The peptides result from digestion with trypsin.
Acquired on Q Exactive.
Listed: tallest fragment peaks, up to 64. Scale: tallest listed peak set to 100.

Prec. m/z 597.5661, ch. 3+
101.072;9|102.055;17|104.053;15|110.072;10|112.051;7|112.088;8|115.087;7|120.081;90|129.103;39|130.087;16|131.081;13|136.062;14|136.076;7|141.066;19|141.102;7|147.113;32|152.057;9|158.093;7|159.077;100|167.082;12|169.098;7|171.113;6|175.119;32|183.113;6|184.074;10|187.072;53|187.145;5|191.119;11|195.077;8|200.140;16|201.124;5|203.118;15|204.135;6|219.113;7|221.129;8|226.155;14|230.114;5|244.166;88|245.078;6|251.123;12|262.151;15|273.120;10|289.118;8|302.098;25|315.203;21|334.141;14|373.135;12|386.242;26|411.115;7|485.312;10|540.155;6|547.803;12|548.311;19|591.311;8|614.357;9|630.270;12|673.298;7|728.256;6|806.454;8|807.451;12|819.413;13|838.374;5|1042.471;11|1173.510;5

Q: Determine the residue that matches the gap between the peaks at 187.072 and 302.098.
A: The separation is 115.026, consistent with aspartate (D) at residue mass 115.027.

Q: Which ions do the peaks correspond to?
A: y1 = 147.113 | y2 = 244.166 | y3 = 315.203 | y4 = 386.242 | y5 = 485.312 | y6 = 614.357 | b2 = 187.072 | b3 = 302.098 | b4 = 373.135 | y1-H2O = 129.103 | y1-NH3 = 130.087 | y2-H2O = 226.155 | y10-H3PO4 = 1042.471 | y11-H3PO4 = 1173.510 | a2 = 159.077 | int. AP-CO = 141.102 | int. AP = 169.098 | int. VA = 171.113 | int. AF-CO = 191.119 | int. AF = 219.113 | int. DE = 245.078 | int. DAF = 334.141 | Imm-E = 102.055 | Imm-M = 104.053 | Imm-F = 120.081

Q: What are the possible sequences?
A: DADAFMES(ph)DDEVAAPK
Conf.: firm, 99%
Runners-up: none

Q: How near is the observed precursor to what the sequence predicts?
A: Using the theoretical m/z of 597.5657, one obtains an error of +0.6 ppm.

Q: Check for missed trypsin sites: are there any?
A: None were missed.

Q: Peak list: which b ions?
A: b2, b3 and b4.